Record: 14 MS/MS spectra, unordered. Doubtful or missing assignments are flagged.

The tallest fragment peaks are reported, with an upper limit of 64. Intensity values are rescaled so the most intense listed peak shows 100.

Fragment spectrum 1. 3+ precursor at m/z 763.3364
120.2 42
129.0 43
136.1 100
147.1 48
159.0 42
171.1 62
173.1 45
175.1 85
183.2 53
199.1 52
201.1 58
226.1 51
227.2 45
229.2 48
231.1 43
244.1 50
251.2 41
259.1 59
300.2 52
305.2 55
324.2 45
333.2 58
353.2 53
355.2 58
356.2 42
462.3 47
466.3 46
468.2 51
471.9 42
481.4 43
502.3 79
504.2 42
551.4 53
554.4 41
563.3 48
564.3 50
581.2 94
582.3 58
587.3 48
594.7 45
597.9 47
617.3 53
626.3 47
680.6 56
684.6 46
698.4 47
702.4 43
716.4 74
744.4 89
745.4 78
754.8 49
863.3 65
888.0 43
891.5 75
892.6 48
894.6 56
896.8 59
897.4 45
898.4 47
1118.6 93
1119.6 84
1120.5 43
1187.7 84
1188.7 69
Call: unknown

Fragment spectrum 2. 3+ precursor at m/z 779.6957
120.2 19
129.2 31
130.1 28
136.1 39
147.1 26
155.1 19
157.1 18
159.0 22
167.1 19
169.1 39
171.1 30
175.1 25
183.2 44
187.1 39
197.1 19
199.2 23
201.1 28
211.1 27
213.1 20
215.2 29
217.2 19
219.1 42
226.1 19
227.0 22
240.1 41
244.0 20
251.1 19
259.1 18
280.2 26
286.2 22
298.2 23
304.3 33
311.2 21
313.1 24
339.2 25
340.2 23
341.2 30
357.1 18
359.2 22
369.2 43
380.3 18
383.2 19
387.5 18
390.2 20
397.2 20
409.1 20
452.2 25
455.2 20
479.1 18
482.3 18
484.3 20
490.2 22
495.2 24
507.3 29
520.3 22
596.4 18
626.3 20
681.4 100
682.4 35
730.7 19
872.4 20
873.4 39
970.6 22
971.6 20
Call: unassigned

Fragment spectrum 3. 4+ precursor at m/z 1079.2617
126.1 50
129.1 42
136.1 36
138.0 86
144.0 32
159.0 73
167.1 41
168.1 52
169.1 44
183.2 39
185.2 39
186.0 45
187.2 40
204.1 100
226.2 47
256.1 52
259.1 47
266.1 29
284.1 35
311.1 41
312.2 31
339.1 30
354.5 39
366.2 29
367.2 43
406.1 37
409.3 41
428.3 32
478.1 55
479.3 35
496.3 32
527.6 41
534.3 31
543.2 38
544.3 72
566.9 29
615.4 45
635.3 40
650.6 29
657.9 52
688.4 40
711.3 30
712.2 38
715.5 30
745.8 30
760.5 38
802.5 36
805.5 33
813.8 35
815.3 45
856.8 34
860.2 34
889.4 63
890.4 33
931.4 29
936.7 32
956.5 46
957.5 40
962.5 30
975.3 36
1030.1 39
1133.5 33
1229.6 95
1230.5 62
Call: unidentified

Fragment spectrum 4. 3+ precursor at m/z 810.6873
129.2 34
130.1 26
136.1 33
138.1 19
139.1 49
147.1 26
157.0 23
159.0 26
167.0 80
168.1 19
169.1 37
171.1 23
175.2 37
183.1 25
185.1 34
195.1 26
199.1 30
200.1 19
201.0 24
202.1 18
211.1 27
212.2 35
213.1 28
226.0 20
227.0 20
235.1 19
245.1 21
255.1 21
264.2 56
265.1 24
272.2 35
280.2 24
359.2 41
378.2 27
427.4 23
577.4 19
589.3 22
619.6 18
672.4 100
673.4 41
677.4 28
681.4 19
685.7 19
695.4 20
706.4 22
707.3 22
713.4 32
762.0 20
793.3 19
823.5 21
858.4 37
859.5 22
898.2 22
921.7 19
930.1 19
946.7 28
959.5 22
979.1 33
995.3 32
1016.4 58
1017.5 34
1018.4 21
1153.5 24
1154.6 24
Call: LPS(ph)PPNTVDM(ox)EHGTWPSESPR
Match probability: 80%
Next best: LPSPPNT(ph)VDM(ox)EHGTWPSESPR (confidence 15%)
Protein's organism: Mus musculus
Ion assignments (first sequence): y6 (672.4) | y9 (1016.4) | y3 (359.2) | y6 M+1 (673.4) | y1 (175.2) | y7 (858.4) | y2 (272.2) | y9 M+1 (1017.5) | b2 (211.1) | b3 (378.2) | imm. W (159.0) | a2 (183.1) | b3-H3PO4 (280.2) | y10 (1153.5) | y12-H2O++ (706.4) | y7 M+1 (859.5) | y8 (959.5) | y10++ (577.4) | y16++ (930.1)

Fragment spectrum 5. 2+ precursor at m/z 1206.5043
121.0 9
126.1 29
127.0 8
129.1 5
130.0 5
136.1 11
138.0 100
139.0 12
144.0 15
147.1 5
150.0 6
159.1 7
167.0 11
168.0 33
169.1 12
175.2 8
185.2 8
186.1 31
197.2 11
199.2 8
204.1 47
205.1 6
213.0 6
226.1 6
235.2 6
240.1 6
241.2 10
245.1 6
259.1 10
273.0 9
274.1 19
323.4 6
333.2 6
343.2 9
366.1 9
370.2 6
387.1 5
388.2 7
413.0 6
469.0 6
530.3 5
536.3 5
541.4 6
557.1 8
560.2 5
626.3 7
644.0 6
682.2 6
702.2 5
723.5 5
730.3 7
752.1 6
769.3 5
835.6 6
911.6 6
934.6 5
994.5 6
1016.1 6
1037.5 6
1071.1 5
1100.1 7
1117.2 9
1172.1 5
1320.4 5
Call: no peptide assigned

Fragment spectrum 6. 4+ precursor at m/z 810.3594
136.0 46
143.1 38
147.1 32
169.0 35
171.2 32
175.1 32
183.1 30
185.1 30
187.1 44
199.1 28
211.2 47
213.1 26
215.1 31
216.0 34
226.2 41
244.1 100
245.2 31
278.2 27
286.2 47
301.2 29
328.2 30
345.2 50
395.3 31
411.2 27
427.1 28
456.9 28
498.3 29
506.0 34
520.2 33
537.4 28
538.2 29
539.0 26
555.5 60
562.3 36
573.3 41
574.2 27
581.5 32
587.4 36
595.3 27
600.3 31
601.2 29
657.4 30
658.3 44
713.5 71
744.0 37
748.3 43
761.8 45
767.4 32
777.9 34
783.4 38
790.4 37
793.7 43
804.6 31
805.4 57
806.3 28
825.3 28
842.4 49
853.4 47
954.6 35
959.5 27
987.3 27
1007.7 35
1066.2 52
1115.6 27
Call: unknown

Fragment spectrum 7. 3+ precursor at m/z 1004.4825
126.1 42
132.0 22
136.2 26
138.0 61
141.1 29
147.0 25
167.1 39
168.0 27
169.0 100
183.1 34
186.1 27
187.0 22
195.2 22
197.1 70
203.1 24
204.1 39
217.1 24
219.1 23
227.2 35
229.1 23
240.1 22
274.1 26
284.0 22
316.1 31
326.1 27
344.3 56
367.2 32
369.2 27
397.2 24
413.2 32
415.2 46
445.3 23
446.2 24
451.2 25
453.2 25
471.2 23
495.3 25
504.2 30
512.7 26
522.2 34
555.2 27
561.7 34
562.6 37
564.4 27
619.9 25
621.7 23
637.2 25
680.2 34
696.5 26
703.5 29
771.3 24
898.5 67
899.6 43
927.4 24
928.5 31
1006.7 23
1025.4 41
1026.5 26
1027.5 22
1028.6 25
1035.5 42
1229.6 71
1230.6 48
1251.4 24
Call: unassigned

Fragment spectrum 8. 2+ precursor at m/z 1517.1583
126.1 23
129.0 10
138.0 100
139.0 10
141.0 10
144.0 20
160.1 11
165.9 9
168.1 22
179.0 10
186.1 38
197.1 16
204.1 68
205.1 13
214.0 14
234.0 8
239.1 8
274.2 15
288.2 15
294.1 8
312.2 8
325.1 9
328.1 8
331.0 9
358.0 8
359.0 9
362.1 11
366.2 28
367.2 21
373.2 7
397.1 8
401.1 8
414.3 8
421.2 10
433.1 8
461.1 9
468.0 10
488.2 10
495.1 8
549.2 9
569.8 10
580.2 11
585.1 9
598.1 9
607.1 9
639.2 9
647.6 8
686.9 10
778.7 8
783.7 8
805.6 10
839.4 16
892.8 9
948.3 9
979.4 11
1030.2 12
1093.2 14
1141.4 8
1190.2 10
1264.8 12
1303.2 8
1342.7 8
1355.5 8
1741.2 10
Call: unassigned

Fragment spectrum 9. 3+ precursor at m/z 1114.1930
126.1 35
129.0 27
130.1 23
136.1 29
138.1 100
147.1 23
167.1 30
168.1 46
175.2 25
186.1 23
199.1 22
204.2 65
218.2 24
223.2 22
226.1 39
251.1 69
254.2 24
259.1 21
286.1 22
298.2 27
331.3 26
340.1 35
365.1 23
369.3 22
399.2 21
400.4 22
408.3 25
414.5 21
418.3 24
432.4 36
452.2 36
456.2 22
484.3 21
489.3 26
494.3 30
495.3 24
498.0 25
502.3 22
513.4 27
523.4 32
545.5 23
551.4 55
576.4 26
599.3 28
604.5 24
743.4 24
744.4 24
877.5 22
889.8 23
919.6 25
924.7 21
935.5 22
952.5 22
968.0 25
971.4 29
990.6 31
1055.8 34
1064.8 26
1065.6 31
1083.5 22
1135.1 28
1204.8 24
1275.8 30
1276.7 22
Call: unidentified

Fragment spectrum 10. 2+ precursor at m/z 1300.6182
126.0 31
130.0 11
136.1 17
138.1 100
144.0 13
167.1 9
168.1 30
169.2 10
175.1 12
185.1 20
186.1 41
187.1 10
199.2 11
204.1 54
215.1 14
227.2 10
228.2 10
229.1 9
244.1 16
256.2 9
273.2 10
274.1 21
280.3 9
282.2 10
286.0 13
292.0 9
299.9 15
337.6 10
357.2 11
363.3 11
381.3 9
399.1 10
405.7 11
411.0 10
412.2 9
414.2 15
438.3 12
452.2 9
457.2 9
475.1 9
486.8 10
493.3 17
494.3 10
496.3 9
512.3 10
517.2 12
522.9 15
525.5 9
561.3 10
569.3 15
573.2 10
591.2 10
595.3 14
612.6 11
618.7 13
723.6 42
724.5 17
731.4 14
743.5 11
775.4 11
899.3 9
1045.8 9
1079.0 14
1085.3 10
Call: no confident match

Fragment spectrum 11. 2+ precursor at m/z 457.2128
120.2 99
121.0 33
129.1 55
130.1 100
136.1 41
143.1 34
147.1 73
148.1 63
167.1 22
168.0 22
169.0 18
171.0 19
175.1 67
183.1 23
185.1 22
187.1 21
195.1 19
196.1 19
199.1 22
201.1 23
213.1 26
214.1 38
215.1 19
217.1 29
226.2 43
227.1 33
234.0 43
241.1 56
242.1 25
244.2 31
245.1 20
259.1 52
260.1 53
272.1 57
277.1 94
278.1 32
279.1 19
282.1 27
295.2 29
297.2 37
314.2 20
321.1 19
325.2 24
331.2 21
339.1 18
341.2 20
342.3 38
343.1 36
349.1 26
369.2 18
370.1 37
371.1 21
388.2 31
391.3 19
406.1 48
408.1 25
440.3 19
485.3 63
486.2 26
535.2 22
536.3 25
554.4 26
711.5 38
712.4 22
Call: not identified

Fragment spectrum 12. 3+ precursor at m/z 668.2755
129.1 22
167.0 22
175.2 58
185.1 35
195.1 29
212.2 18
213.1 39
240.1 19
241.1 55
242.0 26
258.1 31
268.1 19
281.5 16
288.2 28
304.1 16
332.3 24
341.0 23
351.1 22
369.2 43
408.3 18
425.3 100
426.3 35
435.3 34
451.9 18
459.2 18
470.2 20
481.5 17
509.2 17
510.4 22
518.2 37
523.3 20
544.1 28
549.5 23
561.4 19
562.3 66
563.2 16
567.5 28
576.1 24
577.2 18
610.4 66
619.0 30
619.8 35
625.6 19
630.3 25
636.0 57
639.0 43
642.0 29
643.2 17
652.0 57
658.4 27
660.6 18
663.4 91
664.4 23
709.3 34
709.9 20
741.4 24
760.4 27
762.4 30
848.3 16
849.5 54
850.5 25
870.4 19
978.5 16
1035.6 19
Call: (-h2o)-EEQTDTS(ph)DGESVTHHIR
Match probability: 65%
Next best: (-h2o)-EEQTDT(ph)SDGESVTHHIR (confidence 30%)
Protein's organism: Mus musculus
Ion assignments (first sequence): y3 (425.3) | y5 (663.4) | y4 (562.3) | b16+++ or y11-H3PO4++ (610.4) | y1 (175.2) | precursor-H3PO4+++ (636.0) | b2 (241.1) | y7 (849.5) | b3 (369.2) | a2 (213.1) | y9++ (518.2) | y3 M+1 (426.3) | y6 (762.4) | y2 (288.2) | y7 M+1 (850.5) | y10++ (576.1) | y5++ (332.3) | y5 M+1 (664.4) | b3-H2O (351.1) | y12++ (709.9) | b4 (470.2) | y9 (1035.6) | y3-NH3 (408.3) | y4 M+1 (563.2) | y8 (978.5)

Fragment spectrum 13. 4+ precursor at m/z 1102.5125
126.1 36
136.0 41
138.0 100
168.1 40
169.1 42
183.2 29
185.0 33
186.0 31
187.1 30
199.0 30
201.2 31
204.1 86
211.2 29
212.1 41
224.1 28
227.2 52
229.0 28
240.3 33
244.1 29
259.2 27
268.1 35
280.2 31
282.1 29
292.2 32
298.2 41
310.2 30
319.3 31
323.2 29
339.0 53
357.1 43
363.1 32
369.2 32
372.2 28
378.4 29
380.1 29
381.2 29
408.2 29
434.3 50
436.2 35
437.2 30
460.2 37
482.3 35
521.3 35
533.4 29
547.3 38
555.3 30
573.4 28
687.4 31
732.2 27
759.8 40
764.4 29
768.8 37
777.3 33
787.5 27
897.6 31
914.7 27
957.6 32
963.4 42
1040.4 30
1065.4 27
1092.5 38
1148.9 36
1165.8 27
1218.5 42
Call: not identified

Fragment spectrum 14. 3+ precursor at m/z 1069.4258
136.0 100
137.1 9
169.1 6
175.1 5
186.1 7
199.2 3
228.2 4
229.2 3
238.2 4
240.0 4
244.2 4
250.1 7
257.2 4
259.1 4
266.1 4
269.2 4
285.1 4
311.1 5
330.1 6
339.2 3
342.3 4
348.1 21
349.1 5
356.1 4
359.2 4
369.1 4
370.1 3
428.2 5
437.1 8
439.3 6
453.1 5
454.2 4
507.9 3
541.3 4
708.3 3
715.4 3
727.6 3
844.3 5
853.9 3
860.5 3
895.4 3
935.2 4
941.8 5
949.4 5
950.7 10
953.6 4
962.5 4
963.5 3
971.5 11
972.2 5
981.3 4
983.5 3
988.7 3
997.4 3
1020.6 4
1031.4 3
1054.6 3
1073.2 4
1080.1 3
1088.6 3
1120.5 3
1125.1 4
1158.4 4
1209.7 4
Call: no reliable match

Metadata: The specimen is from Mus musculus. Measured on Orbitrap Fusion Lumos. Fragments were measured at unit resolution, so match them within 0.5 m/z.